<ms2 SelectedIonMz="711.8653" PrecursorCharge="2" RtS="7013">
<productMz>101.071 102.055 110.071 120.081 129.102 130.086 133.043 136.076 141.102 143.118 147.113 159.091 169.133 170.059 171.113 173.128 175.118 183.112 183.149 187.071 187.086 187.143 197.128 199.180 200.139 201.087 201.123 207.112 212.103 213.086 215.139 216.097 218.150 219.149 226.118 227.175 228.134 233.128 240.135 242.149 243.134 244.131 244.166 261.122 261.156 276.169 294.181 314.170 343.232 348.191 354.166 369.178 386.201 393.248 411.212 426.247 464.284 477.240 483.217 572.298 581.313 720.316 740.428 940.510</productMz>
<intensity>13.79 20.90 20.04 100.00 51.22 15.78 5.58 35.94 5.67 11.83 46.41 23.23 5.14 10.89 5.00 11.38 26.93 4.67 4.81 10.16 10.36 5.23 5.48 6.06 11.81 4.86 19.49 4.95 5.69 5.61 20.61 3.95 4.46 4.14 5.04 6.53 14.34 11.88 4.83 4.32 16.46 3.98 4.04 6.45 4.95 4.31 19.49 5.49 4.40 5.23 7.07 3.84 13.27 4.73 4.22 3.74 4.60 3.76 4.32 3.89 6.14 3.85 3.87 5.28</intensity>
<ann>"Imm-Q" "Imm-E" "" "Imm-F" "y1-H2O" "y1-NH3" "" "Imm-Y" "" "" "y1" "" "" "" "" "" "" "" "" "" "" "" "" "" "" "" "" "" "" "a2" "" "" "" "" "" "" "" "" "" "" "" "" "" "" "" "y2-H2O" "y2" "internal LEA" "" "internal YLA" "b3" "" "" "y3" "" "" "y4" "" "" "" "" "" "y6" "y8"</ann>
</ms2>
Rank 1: (-17.03)-QELEAEYLAVFK - fairly high
PTMs: cyclisation to pyroglutamate on the N-terminus | Precursor mass error: +5.8 ppm | Explained intensity: 47% | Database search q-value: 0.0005 | Taxon: Homo sapiens | Neutral mass: 1421.716 Da

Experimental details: Organism: Homo sapiens. The sample: strain: UM-UC-3; material: cultured cells; genotype: HDAC5 overexpression (lentiviral); health: urothelial carcinoma; medium: DMEM GlutaMAX with 10% fetal calf serum. The protease used was trypsin. The peptide ions were fragmented by HCD; the mass spectrometer was Q Exactive.